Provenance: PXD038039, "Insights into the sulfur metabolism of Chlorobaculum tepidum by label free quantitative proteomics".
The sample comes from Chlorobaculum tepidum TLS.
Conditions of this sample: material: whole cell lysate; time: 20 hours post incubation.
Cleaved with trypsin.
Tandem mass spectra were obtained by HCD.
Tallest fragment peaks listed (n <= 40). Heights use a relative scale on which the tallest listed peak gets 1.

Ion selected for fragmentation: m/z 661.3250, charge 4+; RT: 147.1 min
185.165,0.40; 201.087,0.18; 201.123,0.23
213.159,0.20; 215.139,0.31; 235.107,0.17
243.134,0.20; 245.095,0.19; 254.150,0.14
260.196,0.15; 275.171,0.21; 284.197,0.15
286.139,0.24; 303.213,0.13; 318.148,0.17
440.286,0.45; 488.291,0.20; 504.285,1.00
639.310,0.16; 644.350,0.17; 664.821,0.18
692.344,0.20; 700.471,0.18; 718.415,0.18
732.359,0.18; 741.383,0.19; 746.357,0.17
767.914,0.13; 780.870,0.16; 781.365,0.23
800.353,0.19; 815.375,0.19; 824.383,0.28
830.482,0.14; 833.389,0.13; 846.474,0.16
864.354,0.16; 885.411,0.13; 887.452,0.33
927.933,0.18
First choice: KVTMQNLFHDGGYSSMGATIPM[Oxidation]IK (highly likely)
PTMs: oxidation on M22; Molecular formula: C115H184N30O35S3; Monoisotopic mass: 2641.2703 Da; Backbone bonds with an ion: 7 of 23; From protein: Enoyl-[acyl-carrier-protein] reductase [NADH] (fabI, Q8KFH6); Position in protein: 246-269; Taxon: Chlorobaculum tepidum
Peak identities:
185.165,0.40 [?]; 201.087,0.18 [?]; 201.123,0.23 [?]
213.159,0.20 [?]; 215.139,0.31 [?]; 235.107,0.17 [?]
243.134,0.20 [?]; 245.095,0.19 [?]; 254.150,0.14 [?]
260.196,0.15 [y2]; 275.171,0.21 [?]; 284.197,0.15 [?]
286.139,0.24 [?]; 303.213,0.13 [?]; 318.148,0.17 [?]
440.286,0.45 [y4-CH4SO]; 488.291,0.20 [?]; 504.285,1.00 [y4]
639.310,0.16 [?]; 644.350,0.17 [?]; 664.821,0.18 [b12++]
692.344,0.20 [?]; 700.471,0.18 [?]; 718.415,0.18 [y6]
732.359,0.18 [?]; 741.383,0.19 [?]; 746.357,0.17 [b13++]
767.914,0.13 [?]; 780.870,0.16 [b14-H2O++]; 781.365,0.23 [b14-NH3++]
800.353,0.19 [?]; 815.375,0.19 [?]; 824.383,0.28 [b15-H2O++]
830.482,0.14 [?]; 833.389,0.13 [b15++]; 846.474,0.16 [y8]
864.354,0.16 [?]; 885.411,0.13 [?]; 887.452,0.33 [?]
927.933,0.18 [?]